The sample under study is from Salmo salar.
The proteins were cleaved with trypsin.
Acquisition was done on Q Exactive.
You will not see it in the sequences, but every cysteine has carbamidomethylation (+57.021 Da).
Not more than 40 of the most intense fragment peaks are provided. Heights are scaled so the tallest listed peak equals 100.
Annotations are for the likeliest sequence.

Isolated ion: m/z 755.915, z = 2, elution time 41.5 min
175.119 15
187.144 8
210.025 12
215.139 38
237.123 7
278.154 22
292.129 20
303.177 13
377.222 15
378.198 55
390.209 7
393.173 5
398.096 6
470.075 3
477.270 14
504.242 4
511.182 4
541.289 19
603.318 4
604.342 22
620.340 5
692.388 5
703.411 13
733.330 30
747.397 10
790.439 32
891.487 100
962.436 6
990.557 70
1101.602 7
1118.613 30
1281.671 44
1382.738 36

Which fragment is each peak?
* 175.12 = y1 +R
* 390.21 = y3 +TN
* 604.34 = y5 +TI
* 703.41 = y6 +V
* 790.44 = y7 +S
* 891.49 = y8 +T
* 990.56 = y9 +V
* 1118.61 = y10 +Q
* 1281.67 = y11 +Y
* 1382.74 = y12 +T
* 620.34 = b5
* 1101.60 = y10-NH3
* 504.24 = b4-NH3
* 603.32 = b5-NH3
* 747.40 = precursor-NH3^2
* 187.14 = int(TI-CO)
* 215.14 = int(TI)
* 292.13 = int(YQ)
* 393.17 = int(TYQ)

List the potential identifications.
KTYQVTSVTITNR (99%)